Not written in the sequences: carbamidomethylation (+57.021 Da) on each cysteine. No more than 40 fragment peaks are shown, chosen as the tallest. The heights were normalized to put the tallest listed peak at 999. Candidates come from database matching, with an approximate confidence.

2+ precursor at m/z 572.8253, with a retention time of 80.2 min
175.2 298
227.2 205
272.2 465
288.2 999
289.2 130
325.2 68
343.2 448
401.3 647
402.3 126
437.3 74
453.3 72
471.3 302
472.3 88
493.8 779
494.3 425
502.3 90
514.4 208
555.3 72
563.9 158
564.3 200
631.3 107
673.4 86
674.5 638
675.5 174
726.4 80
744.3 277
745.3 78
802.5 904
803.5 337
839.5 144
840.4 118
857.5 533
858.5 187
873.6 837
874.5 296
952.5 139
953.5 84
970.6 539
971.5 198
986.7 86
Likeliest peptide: SALAQCLLIR
Estimated probability: 99%
Alternatives: none
PTMs: only the fixed ones
Calculated mass: 1143.6434 Da
Intensity explained: 88%
Backbone bonds with an ion: 8 of 9
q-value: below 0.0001
Species: Prymnesium parvum
Measured neutral mass: 1143.636 Da
Order taken from the database: S1-A2
Explained peaks: 175.2: y1, 272.2: b3, 288.2: y2, 325.2: b4-H2O, 343.2: b4, 401.3: y3, 402.3: y3 13C, 437.3: y7(2+), 453.3: b5-H2O, 471.3: b5, 472.3: b5 13C, 493.8: y8(2+), 514.4: y4, 563.9: precursor-H2O(2+), 631.3: b6, 674.5: y5, 675.5: y5 13C, 726.4: b7-H2O, 744.3: b7, 745.3: b7 13C, 802.5: y6, 803.5: y6 13C, 839.5: b8-H2O, 857.5: b8, 858.5: b8 13C, 873.6: y7, 874.5: y7 13C, 952.5: b9-H2O, 970.6: b9, 971.5: b9 13C, 986.7: y8

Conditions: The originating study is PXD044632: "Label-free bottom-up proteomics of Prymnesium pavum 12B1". Material from Prymnesium parvum was analysed. Sample conditions: strain: 12B1; material: lyophilized cell pellet; extract: tryptic peptides (urea/SDS lysate). The peptides come from proteins digested with trypsin. How were the spectra acquired? On Orbitrap Fusion, using CID. Fragment tolerance: 0.5 m/z.